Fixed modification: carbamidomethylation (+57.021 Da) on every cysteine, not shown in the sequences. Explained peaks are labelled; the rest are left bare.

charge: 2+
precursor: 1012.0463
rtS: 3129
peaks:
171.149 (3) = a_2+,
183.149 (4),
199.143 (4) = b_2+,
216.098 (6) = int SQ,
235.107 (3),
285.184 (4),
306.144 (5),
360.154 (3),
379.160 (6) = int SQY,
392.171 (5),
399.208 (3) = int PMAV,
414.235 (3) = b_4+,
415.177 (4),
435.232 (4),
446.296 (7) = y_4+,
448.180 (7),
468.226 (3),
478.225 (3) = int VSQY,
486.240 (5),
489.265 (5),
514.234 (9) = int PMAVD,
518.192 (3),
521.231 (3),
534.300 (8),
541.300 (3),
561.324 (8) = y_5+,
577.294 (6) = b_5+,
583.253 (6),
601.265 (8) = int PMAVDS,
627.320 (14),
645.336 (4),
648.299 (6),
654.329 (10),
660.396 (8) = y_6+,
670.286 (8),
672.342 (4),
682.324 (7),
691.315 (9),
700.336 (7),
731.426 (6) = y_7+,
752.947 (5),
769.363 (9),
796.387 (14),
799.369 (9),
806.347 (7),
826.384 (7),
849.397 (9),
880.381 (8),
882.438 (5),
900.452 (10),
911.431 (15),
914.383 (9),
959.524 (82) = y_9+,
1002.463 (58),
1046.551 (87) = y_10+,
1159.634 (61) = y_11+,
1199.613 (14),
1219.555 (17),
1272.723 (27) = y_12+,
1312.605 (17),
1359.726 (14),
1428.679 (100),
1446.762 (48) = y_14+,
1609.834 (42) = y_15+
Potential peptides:
1) VVSQYSSLLSPMAVDSVLK [secure]
Calculated mass: 2022.0707 Da
Backbone bonds with an ion: 11 of 18
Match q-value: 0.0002
From protein: T-complex protein 1 subunit delta (PPAR00522_LOCUS16894, A0A7S0VJK2)
Position in protein: 162-180
Measured neutral mass: 2022.078 Da
Order not fixed by the main ion series: S3-Q4, P11-M12, S16-K19

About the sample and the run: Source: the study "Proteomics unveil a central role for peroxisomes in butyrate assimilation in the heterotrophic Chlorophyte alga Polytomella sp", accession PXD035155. The sample was sourced from Polytomella sp. SAG 198.80. Sample details: strain: SAG 198.80; material: cells; medium: HBP medium with butyrate (1 gC/L); time: exponential growth phase. Digestion enzyme: trypsin. Acquisition was done on Q Exactive HF.